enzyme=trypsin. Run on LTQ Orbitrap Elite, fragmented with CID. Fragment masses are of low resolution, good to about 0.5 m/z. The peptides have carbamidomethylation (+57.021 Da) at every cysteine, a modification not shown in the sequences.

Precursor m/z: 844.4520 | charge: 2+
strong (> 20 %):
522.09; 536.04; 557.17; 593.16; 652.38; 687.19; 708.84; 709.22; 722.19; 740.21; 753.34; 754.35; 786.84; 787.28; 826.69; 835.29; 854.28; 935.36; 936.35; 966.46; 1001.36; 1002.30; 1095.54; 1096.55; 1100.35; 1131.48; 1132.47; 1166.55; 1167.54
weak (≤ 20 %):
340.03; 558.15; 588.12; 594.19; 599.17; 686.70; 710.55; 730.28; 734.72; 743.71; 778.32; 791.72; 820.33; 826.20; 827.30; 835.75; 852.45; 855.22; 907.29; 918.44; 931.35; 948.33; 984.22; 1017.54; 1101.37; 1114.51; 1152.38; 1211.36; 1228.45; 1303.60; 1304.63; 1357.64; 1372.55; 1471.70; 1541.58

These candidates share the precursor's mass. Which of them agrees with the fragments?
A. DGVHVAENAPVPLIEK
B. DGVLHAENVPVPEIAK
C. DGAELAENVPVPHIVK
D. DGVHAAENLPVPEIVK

B, namely DGVLHAENVPVPEIAK. Matched b and y ions by option: 5 for A, 18 for B, 9 for C and 5 for D.

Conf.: near certain, 99%
Fragment annotation: y5 557.17; y7 +PV 753.34; y8 +V 852.45; y9 +N 966.46; y10 +E 1095.54; y11 +A 1166.55; y12 +H 1303.60; y12²⁺ 652.38; y13²⁺ +L 708.84; y15²⁺ +GV 787.28; b5 522.09; b6 +A 593.16; b7 +E 722.19; b9 +NV 935.36; b11 +PV 1131.48; b12 +P 1228.45; b13 +E 1357.64; b15 +IA 1541.58; b11-NH3 1114.51; prec-H2O²⁺ 835.29; y5 M+1 558.15; b6 M+1 594.19; y7 M+1 754.35; b9 M+1 936.35; y10 M+1 1096.55; b11 M+1 1132.47; y11 M+1 1167.54; y12 M+1 1304.63